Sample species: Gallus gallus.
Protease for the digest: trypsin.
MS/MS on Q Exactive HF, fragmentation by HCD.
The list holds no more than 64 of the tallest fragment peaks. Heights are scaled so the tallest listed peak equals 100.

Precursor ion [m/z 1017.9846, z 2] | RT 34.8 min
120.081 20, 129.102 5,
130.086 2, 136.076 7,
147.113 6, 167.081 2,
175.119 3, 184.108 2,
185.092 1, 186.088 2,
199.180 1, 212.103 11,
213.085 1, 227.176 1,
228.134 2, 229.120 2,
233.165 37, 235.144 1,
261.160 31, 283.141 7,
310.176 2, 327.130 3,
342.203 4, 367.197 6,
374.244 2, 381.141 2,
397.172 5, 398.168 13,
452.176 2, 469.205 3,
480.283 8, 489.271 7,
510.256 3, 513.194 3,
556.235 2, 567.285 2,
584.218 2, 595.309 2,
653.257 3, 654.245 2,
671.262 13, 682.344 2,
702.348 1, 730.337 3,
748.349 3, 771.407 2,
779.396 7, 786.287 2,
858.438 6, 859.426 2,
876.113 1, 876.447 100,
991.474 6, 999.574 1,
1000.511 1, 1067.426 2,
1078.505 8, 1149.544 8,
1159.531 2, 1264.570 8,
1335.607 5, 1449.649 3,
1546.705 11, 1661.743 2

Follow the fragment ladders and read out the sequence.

The precursor has m/z 1017.9846 and charge 2+, which gives a neutral mass of 2033.955 Da.

The y series goes from the C-terminus, and its starting value is water plus a proton (19.018):
y1 147.113: +128.095 = K
y2 310.176: +163.063 = Y
y3 367.197: +57.021 = G
y4 480.283: +113.086 = L/I
y5 595.309: +115.026 = D
y6 682.344: +87.035 = S
y7 779.396: +97.052 = P
y8 876.447: +97.051 = P
y9 991.474: +115.027 = D
y10 1078.505: +87.031 = S
y11 1149.544: +71.039 = A
y12 1264.570: +115.026 = D
y13 1335.607: +71.037 = A
y14 1449.649: +114.042 = N
y15 1546.705: +97.056 = P
y16 1661.743: +115.038 = D
Subtracting the last y ion from MH+: 373.22 = a gap, not read here

Reading the b ions from the N-terminus, with a proton (1.007) as the start:
b2 261.160: +260.153 = a gap, perhaps F + L/I
b3 374.244: +113.084 = L/I
b4 489.271: +115.027 = D
b? 771.407: +282.136 = a gap, not read here
b? 1159.531: +388.124 = a gap, not read here

So far the sequence reads [260.153 Da]LDPNADASDPPSDLGYK, with masses in place of the unread parts. I and L are not distinguished.

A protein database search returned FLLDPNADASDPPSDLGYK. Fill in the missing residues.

FL weighs 260.152, for the gap of 260.153.
Total: 2033.958 Da calculated, 2033.955 Da from the precursor.

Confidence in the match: 0.99
What each peak is: 876.447 (y8), 233.165 (a2), 261.160 (b2), 120.081 (Imm-F), 398.168 (int. DPNA), 1546.705 (y15), 212.103 (int. PN), 480.283 (y4), 1078.505 (y10), 1149.544 (y11), 1264.570 (y12), 283.141 (int. PNA), 136.076 (Imm-Y), 489.271 (b4), 779.396 (y7), 147.113 (y1), 367.197 (y3), 991.474 (y9), 858.438 (y8-H2O), 397.172 (int. SDPP), 1335.607 (y13), 129.102 (y1-H2O), 342.203 (int. LLD), 469.205 (int. PNADA), 327.130 (int. DPN), 510.256 (int. PPSDL), 1449.649 (y14), 1661.743 (y16), 130.086 (y1-NH3), 771.407 (b7), 374.244 (b3), 310.176 (y2), 682.344 (y6), 595.309 (y5), 184.108 (int. PN-CO), 859.426 (y8-NH3), 186.088 (int. NA), 1159.531 (b11), 167.081 (int. PS-H2O), 229.120 (int. LD), 556.235 (int. PNADAS), 185.092 (int. PS), 227.176 (int. LL), 213.085 (int. DP), 199.180 (int. LL-CO)